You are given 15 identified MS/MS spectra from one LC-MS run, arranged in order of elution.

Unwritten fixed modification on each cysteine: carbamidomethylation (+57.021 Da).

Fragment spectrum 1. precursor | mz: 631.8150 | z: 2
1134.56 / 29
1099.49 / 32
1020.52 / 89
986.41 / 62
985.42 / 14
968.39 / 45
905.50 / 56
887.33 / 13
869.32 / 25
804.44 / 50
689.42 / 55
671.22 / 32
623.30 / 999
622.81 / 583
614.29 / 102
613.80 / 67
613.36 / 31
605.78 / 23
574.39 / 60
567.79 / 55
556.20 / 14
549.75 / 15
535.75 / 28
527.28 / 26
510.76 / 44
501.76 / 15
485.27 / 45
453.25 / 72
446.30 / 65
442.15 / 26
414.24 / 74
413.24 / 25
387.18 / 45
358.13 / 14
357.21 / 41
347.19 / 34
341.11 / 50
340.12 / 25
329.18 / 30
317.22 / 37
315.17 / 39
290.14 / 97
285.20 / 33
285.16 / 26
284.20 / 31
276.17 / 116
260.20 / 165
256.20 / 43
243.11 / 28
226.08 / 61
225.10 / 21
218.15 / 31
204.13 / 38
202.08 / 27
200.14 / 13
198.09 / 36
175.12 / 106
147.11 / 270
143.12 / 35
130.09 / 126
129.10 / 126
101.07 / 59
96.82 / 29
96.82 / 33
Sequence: QNDTDDKSVIK 0.99
Mods: none
Share of listed intensity explained: 70%
Interpreted peaks: 623.30 (p-NH3++); 622.81 (p-H2O++); 147.11 (y1); 260.20 (y2); 129.10 (y1-H2O); 130.09 (y1-NH3); 1020.52 (y9); 453.25 (y8++); 446.30 (y4); 986.41 (b9-NH3); 226.08 (b2-NH3); 574.39 (y5); 101.07 (a1); 905.50 (y8); 567.79 (y10++); 689.42 (y6); 341.11 (b3-NH3); 804.44 (y7); 510.76 (y9++); 671.22 (b6-H2O); 1099.49 (b10-NH3); 1134.56 (y10); 243.11 (b2); 442.15 (b4-NH3); 340.12 (b3-H2O); 225.10 (b2-H2O); 549.75 (b10-H2O++); 501.76 (y9-H2O++); 358.13 (b3); 985.42 (b9-H2O); 556.20 (b5-H2O); 887.33 (b8-NH3)

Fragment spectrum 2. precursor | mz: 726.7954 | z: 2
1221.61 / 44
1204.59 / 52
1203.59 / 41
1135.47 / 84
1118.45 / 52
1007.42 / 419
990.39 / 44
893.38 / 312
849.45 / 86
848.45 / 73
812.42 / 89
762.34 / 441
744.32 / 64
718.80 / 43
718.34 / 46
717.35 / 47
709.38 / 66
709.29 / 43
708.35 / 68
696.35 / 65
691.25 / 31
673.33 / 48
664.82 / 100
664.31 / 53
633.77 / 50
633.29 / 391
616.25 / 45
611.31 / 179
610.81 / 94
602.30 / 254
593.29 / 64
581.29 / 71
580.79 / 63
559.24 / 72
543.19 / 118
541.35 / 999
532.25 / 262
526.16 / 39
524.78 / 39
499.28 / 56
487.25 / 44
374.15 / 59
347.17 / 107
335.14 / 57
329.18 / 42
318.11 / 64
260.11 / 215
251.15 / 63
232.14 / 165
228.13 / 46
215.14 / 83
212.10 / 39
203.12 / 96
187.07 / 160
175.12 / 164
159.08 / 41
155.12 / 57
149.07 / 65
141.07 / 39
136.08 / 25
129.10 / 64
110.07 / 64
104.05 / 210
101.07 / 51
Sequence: GEMQNMETGQDGR 0.99
Mods: none
Share of listed intensity explained: 48%
Interpreted peaks: 762.34 (y7); 1007.42 (y9); 633.29 (y6); 893.38 (y8); 532.25 (y5); 260.11 (internal-MQ); 104.05 (Imm-M); 232.14 (y2); 175.12 (y1); 187.07 (b2); 543.19 (b5-NH3); 347.17 (y3); 559.24 (y10-H2O++); 318.11 (b3); 744.32 (y7-H2O); 374.15 (internal-MQN); 1118.45 (y10-NH3); 101.07 (Imm-Q); 633.77 (y11++); 990.39 (y9-NH3); 159.08 (a2); 691.25 (b6)

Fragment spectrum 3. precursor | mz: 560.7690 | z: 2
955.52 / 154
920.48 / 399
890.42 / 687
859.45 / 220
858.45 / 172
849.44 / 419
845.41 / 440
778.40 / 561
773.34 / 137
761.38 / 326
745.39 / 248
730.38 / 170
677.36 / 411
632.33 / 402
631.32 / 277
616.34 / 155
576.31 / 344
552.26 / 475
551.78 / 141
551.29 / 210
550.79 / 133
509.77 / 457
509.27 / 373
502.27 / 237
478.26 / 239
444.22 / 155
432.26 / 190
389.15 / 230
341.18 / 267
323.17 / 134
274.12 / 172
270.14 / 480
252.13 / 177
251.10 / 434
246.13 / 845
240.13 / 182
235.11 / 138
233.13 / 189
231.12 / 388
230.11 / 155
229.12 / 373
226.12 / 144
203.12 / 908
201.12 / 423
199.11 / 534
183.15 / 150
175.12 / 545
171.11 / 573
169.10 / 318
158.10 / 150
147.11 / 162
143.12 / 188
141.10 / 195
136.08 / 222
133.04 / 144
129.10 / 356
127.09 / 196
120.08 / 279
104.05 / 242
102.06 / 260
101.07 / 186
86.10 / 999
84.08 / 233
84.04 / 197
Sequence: MVEEAESLGR 0.99
Mods: none
Share of listed intensity explained: 26%
Interpreted peaks: 86.10 (Imm-L/I); 203.12 (a2); 890.42 (y8); 175.12 (y1); 552.26 (p-NH3++); 231.12 (b2); 761.38 (y7); 102.06 (Imm-E); 104.05 (Imm-M); 84.04 (Imm-E-H2O); 432.26 (y4)

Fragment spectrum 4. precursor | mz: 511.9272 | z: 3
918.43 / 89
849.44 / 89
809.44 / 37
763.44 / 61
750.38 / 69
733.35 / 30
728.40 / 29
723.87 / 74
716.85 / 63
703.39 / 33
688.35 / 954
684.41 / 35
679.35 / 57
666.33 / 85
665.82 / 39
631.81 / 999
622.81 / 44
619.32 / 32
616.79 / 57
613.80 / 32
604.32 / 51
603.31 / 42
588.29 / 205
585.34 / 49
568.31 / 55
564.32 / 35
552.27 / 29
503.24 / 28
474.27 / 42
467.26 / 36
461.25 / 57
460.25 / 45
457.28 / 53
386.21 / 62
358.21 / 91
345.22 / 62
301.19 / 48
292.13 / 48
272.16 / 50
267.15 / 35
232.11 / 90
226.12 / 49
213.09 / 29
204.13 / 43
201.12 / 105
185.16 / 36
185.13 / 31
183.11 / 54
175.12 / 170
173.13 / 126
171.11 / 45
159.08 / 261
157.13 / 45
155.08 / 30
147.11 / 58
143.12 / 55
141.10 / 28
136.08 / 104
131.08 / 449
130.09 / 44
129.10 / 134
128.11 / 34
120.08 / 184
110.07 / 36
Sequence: SALSTRPSMEEAVR 0.99
Mods: none
Share of listed intensity explained: 63%
Interpreted peaks: 631.81 (y11++); 688.35 (y12++); 131.08 (a2); 159.08 (b2); 588.29 (y10++); 175.12 (y1); 173.13 (internal-LS-CO); 201.12 (internal-LS); 918.43 (y8); 723.87 (y13++); 345.22 (y3); 679.35 (y12-H2O++); 143.12 (internal-AV-CO); 183.11 (internal-LS-H2O); 272.16 (b3); 171.11 (internal-AV); 157.13 (internal-AL-CO); 622.81 (y11-H2O++); 474.27 (y4); 603.31 (y5); 185.13 (internal-AL)

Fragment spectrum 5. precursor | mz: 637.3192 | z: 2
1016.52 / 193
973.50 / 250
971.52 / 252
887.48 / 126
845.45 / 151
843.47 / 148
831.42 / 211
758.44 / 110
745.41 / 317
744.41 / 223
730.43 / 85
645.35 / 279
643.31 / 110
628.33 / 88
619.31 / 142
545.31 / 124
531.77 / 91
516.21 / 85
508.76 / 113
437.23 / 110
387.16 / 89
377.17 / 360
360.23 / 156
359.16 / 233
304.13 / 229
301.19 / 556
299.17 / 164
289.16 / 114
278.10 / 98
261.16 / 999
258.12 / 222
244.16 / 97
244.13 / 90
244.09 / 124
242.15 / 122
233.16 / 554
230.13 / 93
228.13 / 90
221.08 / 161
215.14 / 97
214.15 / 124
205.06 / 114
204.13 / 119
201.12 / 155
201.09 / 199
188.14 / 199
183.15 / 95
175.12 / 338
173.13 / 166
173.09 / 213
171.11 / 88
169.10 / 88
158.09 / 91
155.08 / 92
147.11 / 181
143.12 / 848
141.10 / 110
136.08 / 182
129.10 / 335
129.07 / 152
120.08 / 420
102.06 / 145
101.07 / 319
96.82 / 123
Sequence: AWEEIGGKPMR 0.90
Mods: none
Share of listed intensity explained: 15%
Interpreted peaks: 175.12 (y1); 645.35 (y6); 258.12 (b2); 1016.52 (y9); 102.06 (Imm-E); 887.48 (y8); 508.76 (y9++); 758.44 (y7); 230.13 (a2); 158.09 (y1-NH3); 387.16 (b3); 628.33 (y6-NH3); 516.21 (b4)

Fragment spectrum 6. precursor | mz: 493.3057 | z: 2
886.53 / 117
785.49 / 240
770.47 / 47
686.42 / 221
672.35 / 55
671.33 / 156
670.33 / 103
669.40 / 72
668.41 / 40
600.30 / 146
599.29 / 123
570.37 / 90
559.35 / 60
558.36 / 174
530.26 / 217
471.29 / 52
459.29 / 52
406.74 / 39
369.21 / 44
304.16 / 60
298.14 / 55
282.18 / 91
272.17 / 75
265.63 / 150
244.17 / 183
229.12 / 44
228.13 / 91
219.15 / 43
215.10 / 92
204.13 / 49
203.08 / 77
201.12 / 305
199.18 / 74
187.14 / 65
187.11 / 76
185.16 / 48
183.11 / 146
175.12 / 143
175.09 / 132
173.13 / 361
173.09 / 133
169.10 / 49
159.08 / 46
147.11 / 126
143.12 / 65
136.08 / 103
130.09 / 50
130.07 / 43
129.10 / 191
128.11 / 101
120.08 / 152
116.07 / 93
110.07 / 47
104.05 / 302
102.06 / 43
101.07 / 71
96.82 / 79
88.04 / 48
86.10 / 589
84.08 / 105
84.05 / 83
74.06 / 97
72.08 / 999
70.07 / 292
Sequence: VTVQVQALK 0.99
Mods: none
Share of listed intensity explained: 49%
Interpreted peaks: 72.08 (Imm-V); 86.10 (Imm-L/I); 173.13 (a2); 201.12 (b2); 785.49 (y7); 686.42 (y6); 129.10 (y1-H2O); 558.36 (y5); 183.11 (b2-H2O); 147.11 (y1); 886.53 (y8); 84.08 (Imm-K-NH3); 74.06 (Imm-T); 228.13 (internal-VQ); 282.18 (b3-H2O); 84.05 (Imm-Q-NH3); 101.07 (Imm-Q); 459.29 (y4); 130.09 (y1-NH3)

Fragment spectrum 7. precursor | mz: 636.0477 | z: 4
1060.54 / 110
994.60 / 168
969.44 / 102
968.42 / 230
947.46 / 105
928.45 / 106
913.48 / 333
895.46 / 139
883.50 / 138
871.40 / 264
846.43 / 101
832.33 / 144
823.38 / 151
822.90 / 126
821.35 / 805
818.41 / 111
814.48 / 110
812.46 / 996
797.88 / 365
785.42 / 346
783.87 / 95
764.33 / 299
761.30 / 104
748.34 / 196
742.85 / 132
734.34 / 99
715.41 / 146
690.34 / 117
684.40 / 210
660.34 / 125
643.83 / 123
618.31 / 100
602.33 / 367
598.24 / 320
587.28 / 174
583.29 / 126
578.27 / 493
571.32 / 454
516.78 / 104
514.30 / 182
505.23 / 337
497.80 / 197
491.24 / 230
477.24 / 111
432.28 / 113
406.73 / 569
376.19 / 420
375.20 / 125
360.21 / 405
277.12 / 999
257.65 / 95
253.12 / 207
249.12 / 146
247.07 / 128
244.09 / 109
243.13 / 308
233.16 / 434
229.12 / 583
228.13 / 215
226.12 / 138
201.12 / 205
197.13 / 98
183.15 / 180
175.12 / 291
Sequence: MDLSKPSTQANLESAFGGESMANR 0.90
Mods: none
Share of listed intensity explained: 19%
Interpreted peaks: 821.35 (y8); 578.27 (y5); 764.33 (y7); 175.12 (y1); 491.24 (y4); 968.42 (y9); 587.28 (b11++); 742.85 (b14-H2O++); 247.07 (b2); 643.83 (b12++)

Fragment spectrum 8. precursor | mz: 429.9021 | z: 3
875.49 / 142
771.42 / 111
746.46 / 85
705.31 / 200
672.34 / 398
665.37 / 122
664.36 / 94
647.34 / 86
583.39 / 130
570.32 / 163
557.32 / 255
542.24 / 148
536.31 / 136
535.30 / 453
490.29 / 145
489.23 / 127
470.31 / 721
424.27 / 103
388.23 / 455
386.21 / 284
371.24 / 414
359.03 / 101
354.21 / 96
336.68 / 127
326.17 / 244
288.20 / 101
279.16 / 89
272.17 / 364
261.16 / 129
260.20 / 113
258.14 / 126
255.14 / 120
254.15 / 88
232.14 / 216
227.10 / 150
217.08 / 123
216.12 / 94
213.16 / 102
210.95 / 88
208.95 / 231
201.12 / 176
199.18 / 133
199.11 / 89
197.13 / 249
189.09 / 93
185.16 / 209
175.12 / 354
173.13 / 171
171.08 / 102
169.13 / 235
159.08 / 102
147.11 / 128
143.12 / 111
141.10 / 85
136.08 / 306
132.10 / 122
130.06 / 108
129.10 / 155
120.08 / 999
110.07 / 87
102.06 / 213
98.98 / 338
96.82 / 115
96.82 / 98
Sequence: TDPVEYLVVPR 0.99
Mods: none
Share of listed intensity explained: 33%
Interpreted peaks: 470.31 (y4); 371.24 (y3); 272.17 (y2); 175.12 (y1); 136.08 (Imm-Y); 326.17 (internal-PVE); 102.06 (Imm-E); 705.31 (b6); 542.24 (b5); 875.49 (y7); 536.31 (y9++); 583.39 (y5); 489.23 (internal-PVEY); 217.08 (b2); 255.14 (y2-NH3); 354.21 (y3-NH3); 189.09 (a2); 746.46 (y6)

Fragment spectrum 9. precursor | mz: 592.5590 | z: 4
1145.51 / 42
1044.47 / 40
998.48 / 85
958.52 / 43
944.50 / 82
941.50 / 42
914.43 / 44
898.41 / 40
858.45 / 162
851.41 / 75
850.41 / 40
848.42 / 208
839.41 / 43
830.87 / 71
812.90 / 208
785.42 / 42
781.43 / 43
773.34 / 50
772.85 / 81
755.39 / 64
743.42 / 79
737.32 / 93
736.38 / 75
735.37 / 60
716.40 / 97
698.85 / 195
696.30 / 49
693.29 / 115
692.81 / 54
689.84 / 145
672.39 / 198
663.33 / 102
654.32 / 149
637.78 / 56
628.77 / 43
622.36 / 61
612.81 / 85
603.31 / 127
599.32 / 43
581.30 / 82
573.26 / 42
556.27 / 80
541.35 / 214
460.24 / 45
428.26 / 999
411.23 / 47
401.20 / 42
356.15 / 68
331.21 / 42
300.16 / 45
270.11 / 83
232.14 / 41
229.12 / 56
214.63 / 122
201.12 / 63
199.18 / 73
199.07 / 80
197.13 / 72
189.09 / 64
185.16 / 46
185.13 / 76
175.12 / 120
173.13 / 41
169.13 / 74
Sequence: KSVHEPM[Oxidation]QTGITAIDAMIPVGR 0.99
Mods: oxidation on M7
Share of listed intensity explained: 63%
Interpreted peaks: 428.26 (y4); 541.35 (y5); 812.90 (b15++); 848.42 (b16++); 672.39 (y6); 698.85 (b13++); 858.45 (y8); 654.32 (b12-H2O++); 689.84 (b13-H2O++); 214.63 (y4++); 175.12 (y1); 663.33 (b12++); 612.81 (b11++); 581.30 (b5); 556.27 (b10++); 743.42 (y7); 185.13 (internal-AI); 169.13 (internal-PV-CO); 197.13 (internal-PV); 755.39 (b14++); 201.12 (internal-ID-CO); 229.12 (internal-ID); 411.23 (y4-NH3); 300.16 (internal-AID); 839.41 (b16-H2O++); 401.20 (internal-TAID); 331.21 (y3); 232.14 (y2)

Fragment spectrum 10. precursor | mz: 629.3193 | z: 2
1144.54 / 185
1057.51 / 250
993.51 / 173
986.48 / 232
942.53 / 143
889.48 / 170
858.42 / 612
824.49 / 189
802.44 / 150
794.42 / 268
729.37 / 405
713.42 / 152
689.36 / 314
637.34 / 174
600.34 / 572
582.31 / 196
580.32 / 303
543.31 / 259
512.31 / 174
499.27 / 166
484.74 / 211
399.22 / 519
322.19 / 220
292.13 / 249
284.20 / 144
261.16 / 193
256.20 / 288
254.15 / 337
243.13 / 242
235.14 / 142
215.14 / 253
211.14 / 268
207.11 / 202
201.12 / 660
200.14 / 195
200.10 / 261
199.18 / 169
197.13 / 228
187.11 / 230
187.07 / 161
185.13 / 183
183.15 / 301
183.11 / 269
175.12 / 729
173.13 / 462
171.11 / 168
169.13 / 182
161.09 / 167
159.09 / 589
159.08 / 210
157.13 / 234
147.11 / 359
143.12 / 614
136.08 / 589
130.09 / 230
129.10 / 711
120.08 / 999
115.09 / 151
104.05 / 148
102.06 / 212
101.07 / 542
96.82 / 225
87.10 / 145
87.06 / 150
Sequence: LSAQEFM[Oxidation]IFR 0.99
Mods: oxidation on M7
Share of listed intensity explained: 38%
Interpreted peaks: 120.08 (Imm-F); 175.12 (y1); 201.12 (b2); 858.42 (y6); 101.07 (Imm-Q); 173.13 (a2); 729.37 (y5); 254.15 (b3-H2O); 183.11 (b2-H2O); 794.42 (y6-CH4SO); 1057.51 (y8); 986.48 (y7); 322.19 (y2); 102.06 (Imm-E); 484.74 (y7-H2O++); 582.31 (y4); 1144.54 (y9); 993.51 (y8-CH4SO); 104.05 (Imm-M)

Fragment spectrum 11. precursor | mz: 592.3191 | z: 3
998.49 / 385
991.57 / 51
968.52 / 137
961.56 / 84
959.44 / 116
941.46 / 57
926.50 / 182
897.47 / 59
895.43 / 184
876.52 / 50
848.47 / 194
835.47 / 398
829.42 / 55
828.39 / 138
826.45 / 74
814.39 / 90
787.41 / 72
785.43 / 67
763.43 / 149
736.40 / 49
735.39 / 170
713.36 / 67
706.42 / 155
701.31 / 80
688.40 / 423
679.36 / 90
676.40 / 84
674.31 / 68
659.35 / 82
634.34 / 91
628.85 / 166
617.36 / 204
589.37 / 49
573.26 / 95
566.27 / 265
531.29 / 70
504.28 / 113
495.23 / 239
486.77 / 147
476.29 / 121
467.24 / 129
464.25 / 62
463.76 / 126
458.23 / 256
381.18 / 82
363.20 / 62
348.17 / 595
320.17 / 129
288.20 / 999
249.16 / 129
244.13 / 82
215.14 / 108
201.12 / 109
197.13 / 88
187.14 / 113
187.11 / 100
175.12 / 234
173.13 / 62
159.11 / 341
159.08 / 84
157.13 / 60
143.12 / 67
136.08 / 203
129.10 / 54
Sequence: LTEDQNIIITGLTSEK 0.90
Mods: none
Share of listed intensity explained: 11%
Interpreted peaks: 848.47 (y8); 735.39 (y7); 187.14 (a2); 215.14 (b2); 634.34 (y6); 814.39 (b7); 197.13 (b2-H2O); 961.56 (y9); 701.31 (b6); 129.10 (y1-H2O)
Likely interfering peptide: SAAEGTPPGELSSLLTSR, charge 3, m/z 591.64; its peaks: 159.08 (b2); 175.12 (y1); 363.20 (y3); 476.29 (y4); 589.37 (y5); 676.40 (y6); 763.43 (y7)

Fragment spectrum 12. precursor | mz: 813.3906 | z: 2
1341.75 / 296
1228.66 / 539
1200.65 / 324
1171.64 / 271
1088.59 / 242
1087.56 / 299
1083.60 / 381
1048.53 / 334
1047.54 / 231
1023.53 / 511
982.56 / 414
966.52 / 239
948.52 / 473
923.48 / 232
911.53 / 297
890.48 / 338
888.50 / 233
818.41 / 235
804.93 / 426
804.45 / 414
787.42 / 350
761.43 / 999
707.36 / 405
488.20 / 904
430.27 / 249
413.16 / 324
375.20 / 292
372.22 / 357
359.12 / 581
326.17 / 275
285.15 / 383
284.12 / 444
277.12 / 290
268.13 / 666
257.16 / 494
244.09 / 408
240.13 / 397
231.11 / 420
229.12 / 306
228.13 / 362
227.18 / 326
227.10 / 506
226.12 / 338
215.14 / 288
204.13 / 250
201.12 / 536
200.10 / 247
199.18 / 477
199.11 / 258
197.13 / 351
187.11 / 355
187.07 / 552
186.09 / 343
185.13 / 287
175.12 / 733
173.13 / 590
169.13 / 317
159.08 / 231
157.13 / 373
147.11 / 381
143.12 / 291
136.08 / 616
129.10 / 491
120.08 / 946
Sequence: DQDMICVYVAVGQK 0.90
Mods: only the fixed ones
Share of listed intensity explained: 14%
Interpreted peaks: 136.08 (Imm-Y); 359.12 (b3); 1023.53 (y9); 257.16 (y2-H2O); 129.10 (y1-H2O); 244.09 (b2); 147.11 (y1)

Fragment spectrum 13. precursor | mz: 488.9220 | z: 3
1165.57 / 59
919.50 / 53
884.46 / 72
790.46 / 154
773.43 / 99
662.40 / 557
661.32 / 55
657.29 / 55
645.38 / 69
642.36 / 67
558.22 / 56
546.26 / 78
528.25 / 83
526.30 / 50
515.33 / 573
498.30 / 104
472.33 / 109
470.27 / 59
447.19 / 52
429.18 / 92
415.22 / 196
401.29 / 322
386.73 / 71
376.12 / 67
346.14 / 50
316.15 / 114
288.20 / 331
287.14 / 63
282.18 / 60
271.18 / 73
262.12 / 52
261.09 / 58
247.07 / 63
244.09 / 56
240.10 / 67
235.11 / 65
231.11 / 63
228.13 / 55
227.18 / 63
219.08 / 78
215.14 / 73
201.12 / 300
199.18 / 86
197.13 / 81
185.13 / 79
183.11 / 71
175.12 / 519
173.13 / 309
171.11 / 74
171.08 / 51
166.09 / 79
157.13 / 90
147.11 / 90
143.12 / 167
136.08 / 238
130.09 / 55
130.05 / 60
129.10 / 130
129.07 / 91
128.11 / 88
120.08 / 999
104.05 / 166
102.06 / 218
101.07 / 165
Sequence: VTVDMEQFNLLR 0.99
Mods: none
Share of listed intensity explained: 73%
Interpreted peaks: 120.08 (Imm-F); 515.33 (y4); 662.40 (y5); 175.12 (y1); 288.20 (y2); 401.29 (y3); 173.13 (a2); 201.12 (b2); 102.06 (Imm-E); 415.22 (b4); 104.05 (Imm-M); 101.07 (Imm-Q); 790.46 (y6); 316.15 (internal-TVD); 498.30 (y4-NH3); 773.43 (y6-NH3); 199.18 (internal-LL-CO); 528.25 (b5-H2O); 546.26 (b5); 219.08 (internal-DM-CO); 271.18 (y2-NH3); 183.11 (b2-H2O); 645.38 (y5-NH3); 376.12 (internal-DME); 227.18 (internal-LL); 247.07 (internal-DM); 282.18 (b3-H2O); 1165.57 (y9); 261.09 (internal-ME); 228.13 (internal-NL); 657.29 (b6-H2O); 919.50 (y7); 447.19 (internal-TVDM); 262.12 (internal-FN); 346.14 (internal-VDM)

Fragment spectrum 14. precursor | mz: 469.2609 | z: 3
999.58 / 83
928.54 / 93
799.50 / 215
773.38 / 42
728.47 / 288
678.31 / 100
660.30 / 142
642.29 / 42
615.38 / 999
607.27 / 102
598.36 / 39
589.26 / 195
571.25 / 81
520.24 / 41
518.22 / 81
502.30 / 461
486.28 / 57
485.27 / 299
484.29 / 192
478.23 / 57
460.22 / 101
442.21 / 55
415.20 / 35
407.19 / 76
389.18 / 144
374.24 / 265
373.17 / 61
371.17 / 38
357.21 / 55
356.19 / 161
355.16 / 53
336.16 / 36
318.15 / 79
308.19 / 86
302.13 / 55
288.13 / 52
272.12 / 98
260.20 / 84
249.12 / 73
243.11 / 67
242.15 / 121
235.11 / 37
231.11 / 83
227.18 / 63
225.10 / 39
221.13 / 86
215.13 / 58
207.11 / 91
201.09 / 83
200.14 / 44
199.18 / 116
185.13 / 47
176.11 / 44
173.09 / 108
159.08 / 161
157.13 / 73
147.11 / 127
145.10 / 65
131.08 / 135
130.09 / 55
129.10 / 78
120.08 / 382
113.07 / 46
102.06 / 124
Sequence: ASFTAEALLQNLK 0.99
Mods: none
Share of listed intensity explained: 91%
Interpreted peaks: 615.38 (y5); 502.30 (y4); 120.08 (Imm-F); 485.27 (y4-NH3); 728.47 (y6); 374.24 (y3); 799.50 (y7); 589.26 (b6-H2O); 484.29 (y4-H2O); 356.19 (internal-LQN); 159.08 (b2); 389.18 (b4-H2O); 660.30 (b7-H2O); 131.08 (a2); 147.11 (y1); 102.06 (Imm-E); 242.15 (internal-LQ); 199.18 (internal-LL-CO); 173.09 (internal-TA); 607.27 (b6); 460.22 (b5-H2O); 678.31 (b7); 272.12 (internal-AEA); 928.54 (y8); 207.11 (internal-SF-CO); 308.19 (y5++); 221.13 (internal-FT-CO); 260.20 (y2); 999.58 (y9); 201.09 (internal-AE); 231.11 (internal-FT-H2O); 318.15 (internal-SFT-H2O); 129.10 (y1-H2O); 407.19 (b4); 157.13 (internal-AL-CO); 249.12 (internal-FT); 243.11 (internal-QN); 145.10 (internal-TA-CO); 227.18 (internal-LL); 373.17 (internal-TAEA); 478.23 (b5); 357.21 (y3-NH3); 302.13 (internal-TAE); 130.09 (y1-NH3); 288.13 (b3-H2O); 185.13 (internal-AL); 773.38 (b8-H2O); 598.36 (y5-NH3); 235.11 (internal-SF); 336.16 (internal-SFT)

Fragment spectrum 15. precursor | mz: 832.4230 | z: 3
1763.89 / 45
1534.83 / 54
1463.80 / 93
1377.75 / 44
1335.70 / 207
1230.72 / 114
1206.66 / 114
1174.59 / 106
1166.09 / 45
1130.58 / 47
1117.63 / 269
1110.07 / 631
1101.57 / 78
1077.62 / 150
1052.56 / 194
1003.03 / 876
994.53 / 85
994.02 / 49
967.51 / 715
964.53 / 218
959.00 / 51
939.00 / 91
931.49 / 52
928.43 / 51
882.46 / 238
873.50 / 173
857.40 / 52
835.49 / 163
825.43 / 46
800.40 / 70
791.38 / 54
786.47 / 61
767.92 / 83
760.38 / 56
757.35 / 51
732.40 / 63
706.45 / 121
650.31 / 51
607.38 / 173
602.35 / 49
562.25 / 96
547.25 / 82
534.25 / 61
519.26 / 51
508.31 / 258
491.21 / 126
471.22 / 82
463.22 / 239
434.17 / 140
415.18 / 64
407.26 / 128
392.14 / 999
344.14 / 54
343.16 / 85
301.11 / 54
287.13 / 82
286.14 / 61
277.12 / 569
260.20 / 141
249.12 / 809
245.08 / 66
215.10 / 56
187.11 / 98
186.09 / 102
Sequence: FEDVAGINDAKEELEEVVTFLK 0.99
Mods: none
Share of listed intensity explained: 80%
Interpreted peaks: 392.14 (b3); 1003.03 (y18++); 249.12 (a2); 967.51 (y17++); 1110.07 (y20++); 277.12 (b2); 508.31 (y4); 882.46 (y15++); 964.53 (y8); 1335.70 (y11); 1052.56 (y19++); 607.38 (y5); 835.49 (y7); 1077.62 (y9); 260.20 (y2); 407.26 (y3); 491.21 (b4); 706.45 (y6); 1206.66 (y10); 1174.59 (y21++); 187.11 (internal-DV-CO); 562.25 (b5); 1463.80 (y12); 939.00 (y16++); 994.53 (y18-H2O++ iso1); 343.16 (internal-IND); 767.92 (y13++); 1101.57 (y20-NH3++); 245.08 (internal-ED); 415.18 (internal-EDVA); 732.40 (y12++); 534.25 (a5); 286.14 (internal-DVA); 215.10 (internal-DV); 301.11 (internal-NDA); 1534.83 (y13); 959.00 (y17-NH3++); 994.02 (y18-H2O++); 825.43 (y14++); 1763.89 (y15)

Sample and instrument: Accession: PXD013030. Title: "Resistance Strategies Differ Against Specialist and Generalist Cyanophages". The peptides come from proteins digested with trypsin. Peptides were fragmented with HCD and the spectra were recorded on Q Exactive.